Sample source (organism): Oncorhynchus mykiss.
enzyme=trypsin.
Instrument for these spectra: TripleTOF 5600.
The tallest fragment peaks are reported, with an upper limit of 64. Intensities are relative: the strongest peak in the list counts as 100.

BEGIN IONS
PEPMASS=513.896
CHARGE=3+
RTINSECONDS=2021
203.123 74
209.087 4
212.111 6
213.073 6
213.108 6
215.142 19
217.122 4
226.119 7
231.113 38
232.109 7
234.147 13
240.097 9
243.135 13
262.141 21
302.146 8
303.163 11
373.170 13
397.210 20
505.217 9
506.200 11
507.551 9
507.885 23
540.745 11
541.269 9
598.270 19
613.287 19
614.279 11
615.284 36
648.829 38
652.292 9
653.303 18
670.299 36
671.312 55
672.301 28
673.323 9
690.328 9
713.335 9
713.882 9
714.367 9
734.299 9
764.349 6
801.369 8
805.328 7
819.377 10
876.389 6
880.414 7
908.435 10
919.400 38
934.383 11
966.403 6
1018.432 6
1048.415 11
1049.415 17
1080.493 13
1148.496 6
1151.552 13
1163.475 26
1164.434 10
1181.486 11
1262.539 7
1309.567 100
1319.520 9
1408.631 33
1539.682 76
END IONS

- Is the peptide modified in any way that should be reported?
  No, nothing to report.

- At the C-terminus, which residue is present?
  The residue is lysine (K).

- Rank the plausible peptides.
  1) MVNDAERFADEDK, 99%

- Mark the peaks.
  203.123 a2
213.108 b2-H2O
231.113 b2
262.141 y2
373.170 y3-H2O
506.200 y4
507.885 precursor-H2O+++
540.745 y9++
598.270 y10++
880.414 y7
1080.493 y9
1309.567 y11
1408.631 y12

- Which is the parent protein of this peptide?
  Endoplasmic reticulum chaperone BIP (A0A8C7TUC5), residues 541 to 553 (not unique: other genes encoding it, 5).

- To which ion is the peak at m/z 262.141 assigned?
  The annotation at m/z 262.141 is y2, which stands for the last 2 residues (DK), charge 1+.

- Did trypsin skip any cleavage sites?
  1, on the C-terminal side of R7.

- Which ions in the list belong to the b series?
  b2.